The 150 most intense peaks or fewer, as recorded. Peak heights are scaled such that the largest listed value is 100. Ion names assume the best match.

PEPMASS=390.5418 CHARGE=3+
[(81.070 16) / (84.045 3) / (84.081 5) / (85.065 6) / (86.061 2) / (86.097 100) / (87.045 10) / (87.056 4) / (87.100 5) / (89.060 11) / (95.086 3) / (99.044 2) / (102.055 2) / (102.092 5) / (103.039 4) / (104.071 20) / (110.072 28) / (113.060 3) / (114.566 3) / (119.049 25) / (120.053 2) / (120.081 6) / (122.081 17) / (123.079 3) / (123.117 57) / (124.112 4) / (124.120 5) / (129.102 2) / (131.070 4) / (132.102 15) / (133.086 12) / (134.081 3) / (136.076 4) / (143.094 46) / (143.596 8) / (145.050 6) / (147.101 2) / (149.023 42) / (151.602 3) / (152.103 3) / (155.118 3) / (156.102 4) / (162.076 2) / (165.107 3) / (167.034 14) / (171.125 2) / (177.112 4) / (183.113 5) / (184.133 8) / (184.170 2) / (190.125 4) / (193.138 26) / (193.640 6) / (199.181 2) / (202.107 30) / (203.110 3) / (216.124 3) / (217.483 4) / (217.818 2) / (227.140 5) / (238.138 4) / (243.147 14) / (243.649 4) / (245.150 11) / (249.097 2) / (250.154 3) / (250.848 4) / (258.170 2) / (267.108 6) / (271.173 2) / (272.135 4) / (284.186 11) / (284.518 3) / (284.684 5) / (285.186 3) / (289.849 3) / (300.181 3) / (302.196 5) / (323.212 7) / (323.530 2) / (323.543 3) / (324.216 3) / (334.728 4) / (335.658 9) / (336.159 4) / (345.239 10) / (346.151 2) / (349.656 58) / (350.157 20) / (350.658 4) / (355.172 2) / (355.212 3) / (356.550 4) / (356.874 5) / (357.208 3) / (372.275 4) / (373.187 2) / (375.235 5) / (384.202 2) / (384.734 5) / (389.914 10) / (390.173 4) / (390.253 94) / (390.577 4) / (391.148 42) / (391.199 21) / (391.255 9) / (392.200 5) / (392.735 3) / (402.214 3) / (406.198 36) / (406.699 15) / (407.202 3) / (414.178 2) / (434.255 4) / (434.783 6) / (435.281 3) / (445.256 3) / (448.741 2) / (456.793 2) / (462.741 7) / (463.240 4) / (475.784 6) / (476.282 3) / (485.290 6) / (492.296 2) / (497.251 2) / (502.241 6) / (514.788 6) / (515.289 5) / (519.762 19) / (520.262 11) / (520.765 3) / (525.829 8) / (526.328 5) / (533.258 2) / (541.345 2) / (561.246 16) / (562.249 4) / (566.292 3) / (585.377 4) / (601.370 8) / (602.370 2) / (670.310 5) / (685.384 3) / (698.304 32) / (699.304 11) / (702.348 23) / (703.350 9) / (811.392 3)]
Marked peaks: 132.10 (y1); 267.11 (b2); 414.18 (b3); 561.25 (b4); 698.30 (b5); 349.66 (b5^2+); 811.39 (b6); 406.20 (b6^2+); 462.74 (b7^2+); 519.76 (b8^2+); 249.10 (b2-18); 670.31 (a5); 84.05 (imm. E-18); 86.10 (imm. L/I); 87.06 (imm. N); 102.06 (imm. E); 110.07 (imm. H); 120.08 (imm. F); 87.10 (imm. L/I isotope); 350.16 (b5^2+ isotope); 350.66 (b5^2+ 2nd isotope); 406.70 (b6^2+ isotope); 407.20 (b6^2+ 2nd isotope); 463.24 (b7^2+ isotope); 520.26 (b8^2+ isotope); 520.77 (b8^2+ 2nd isotope); 562.25 (b4 isotope); 699.30 (b5 isotope)
First choice: HEFFHILNL
Chance of being right: 0.99
Mods: none | Precursor mass error: +0.5 ppm | Share of listed intensity explained: 31% | Bonds covered: 7 of 8 | From protein: CCR4-NOT transcription complex subunit 8 (CNOT8, Q9UFF9)

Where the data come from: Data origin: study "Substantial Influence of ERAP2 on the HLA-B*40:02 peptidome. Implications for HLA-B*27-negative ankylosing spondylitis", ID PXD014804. The sample originates from Homo sapiens. Sample details: strain: HMy2.C1R transfected with HLA-B*40:02; material: B lymphoblastoid cells; extract: HLA class I-bound peptides (W6/32 immunoaffinity, acid elution). Which protease was used? None; the peptides were measured undigested. MS2 spectra: HCD, acquired on Q Exactive.